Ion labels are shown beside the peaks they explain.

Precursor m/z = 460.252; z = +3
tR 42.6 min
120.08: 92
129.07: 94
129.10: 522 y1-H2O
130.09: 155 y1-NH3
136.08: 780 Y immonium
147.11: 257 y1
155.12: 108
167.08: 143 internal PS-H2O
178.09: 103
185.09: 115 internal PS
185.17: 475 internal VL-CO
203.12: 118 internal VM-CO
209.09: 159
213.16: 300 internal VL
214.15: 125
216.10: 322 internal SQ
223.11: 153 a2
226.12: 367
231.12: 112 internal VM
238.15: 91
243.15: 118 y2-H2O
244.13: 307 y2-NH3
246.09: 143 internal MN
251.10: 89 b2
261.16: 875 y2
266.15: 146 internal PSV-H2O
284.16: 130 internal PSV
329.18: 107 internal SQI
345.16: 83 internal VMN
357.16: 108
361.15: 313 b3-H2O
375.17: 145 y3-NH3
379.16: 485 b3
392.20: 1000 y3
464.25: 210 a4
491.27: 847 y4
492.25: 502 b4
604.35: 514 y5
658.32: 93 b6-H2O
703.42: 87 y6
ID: YSQIPSVLVMNK, probability 99%
Modified residues: none | Theoretical neutral mass: 1377.7326 Da | Explained intensity: 89% | Bond coverage: 9 of 11 | Source protein: GTPase Era, mitochondrial (ERAL1, O75616) | Protein's organism: Homo sapiens | Observed mass: 1377.734 Da | Residues whose order the peaks leave open: Y1-S2, P5-S6

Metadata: The sample under study is from Homo sapiens. Digestion enzyme: trypsin. Fragmentation mode: HCD.